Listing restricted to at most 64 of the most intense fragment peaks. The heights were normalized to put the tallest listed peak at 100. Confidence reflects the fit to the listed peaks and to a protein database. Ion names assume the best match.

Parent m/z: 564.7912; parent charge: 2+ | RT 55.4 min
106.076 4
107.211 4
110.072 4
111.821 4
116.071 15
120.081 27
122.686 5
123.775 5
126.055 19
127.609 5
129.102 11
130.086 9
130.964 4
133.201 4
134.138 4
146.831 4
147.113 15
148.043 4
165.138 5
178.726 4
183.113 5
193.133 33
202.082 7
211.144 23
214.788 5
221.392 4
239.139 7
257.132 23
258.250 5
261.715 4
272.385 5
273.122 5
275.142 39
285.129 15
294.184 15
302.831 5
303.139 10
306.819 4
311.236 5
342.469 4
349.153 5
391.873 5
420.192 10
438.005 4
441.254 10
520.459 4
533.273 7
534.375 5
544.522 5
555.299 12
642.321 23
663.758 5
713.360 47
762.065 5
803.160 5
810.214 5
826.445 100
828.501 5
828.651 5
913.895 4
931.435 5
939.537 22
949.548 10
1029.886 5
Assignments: y1 147.113; y2 294.184; y3 441.254; y4 555.299; y5 642.321; y6 713.360; y7 826.445; y8 939.537; b2 303.139; y1-H2O 129.102; y1-NH3 130.086; b2-CH4SO 239.139; b2-H2O 285.129; a2 275.142; internal SN 202.082; internal ASN 273.122; internal SNF 349.153; internal ASNF 420.192; F immonium 120.081
Likeliest peptide: [+42.0106]-M[+15.9949]ILASNFFK 99%
Modified residues: acetylation on the N-terminus and oxidation on M1 | Molecular formula: C53H81N11O14S | Calculated mass: 1127.5685 Da | Explained intensity: 56% | Cleavages seen: 8 of 8 | Source protein: Cytosolic 10-formyltetrahydrofolate dehydrogenase (ALDH1L1, O75891) | Protein positions: 299-307 | Taxon: Homo sapiens | Stretches of unproven order: none

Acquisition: Origin (species): Homo sapiens. Protein cleavage by trypsin. Method used for fragmentation: HCD.